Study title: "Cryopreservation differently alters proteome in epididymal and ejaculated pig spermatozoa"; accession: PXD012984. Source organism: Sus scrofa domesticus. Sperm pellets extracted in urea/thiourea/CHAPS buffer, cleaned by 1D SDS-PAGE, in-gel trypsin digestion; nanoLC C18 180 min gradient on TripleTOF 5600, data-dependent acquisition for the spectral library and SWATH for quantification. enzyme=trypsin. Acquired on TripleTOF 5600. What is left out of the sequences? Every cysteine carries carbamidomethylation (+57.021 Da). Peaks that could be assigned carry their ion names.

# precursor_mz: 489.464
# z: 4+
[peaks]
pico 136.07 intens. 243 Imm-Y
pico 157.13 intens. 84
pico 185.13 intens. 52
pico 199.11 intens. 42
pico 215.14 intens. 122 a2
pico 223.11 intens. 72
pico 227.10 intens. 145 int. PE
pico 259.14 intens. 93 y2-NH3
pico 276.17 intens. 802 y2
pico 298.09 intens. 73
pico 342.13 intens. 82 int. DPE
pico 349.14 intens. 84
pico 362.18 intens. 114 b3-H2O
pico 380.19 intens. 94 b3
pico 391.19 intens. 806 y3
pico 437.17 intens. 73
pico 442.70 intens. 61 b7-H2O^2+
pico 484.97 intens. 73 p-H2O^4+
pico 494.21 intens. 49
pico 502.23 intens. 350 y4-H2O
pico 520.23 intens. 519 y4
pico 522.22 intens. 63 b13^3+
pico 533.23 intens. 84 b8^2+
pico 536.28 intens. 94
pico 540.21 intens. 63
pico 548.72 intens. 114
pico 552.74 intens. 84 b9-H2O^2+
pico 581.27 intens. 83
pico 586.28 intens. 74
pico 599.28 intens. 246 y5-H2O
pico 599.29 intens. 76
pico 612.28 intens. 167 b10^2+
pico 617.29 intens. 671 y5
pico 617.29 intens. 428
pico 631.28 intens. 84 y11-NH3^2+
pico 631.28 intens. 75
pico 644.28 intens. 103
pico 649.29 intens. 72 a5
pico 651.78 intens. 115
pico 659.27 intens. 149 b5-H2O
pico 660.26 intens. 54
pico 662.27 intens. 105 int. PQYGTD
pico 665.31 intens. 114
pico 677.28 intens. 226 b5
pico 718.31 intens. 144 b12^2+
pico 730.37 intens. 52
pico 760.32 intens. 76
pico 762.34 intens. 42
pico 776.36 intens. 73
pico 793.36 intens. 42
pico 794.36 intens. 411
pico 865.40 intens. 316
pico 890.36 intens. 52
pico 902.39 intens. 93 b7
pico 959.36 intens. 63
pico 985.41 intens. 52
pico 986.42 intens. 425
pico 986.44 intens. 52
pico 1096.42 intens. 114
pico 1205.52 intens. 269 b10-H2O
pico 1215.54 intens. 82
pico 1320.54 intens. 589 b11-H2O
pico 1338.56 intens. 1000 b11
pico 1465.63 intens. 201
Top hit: EIHCHPQYGTDPEDTR
Chance of being right: 0.99
Other possibilities: none found
PTMs: only the fixed ones | Chemical formula: C81H119N25O30S | Intensity explained: 65% | Bonds covered: 9 of 15 | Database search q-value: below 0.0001 | Observed mass: 1953.827 Da | Stretches of unproven order: E1-H3, C4-H5, P6-Q7, G9-T10, T15-R16